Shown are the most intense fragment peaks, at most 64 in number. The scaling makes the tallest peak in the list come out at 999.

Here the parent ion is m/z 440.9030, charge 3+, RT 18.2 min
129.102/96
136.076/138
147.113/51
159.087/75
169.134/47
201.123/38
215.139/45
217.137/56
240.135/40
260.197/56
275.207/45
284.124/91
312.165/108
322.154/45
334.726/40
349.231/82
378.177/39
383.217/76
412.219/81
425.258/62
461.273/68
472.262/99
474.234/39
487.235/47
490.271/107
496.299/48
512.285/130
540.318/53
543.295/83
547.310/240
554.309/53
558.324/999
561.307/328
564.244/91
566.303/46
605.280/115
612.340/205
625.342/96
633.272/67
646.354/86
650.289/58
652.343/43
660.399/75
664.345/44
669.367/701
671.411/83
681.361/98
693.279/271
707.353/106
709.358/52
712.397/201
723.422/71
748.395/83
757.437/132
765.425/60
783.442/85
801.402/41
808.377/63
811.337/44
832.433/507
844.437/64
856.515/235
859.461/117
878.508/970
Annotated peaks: {"y1": 147.11, "y2": 275.21, "y4": 461.27, "y5": 558.32, "y6": 671.41, "b5": 487.24, "b6": 650.29, "y1-H2O": 129.10, "y5-H2O": 540.32, "b6-NH3": 633.27, "a2": 217.14, "Imm-Y": 136.08}
Suggested sequence: IMGANYIPGEKK
ID confidence: 0.80
Alternative assignments: AAALERGYDLNK (0.15)
Precursor neutral mass: 1319.687 Da

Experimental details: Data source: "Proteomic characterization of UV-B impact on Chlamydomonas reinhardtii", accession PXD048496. Sample organism: Chlamydomonas reinhardtii. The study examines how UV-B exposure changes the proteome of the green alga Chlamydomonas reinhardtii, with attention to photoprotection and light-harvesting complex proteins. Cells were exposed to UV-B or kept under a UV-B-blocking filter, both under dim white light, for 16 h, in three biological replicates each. The peptides result from digestion with trypsin. Source instrument: Q Exactive HF.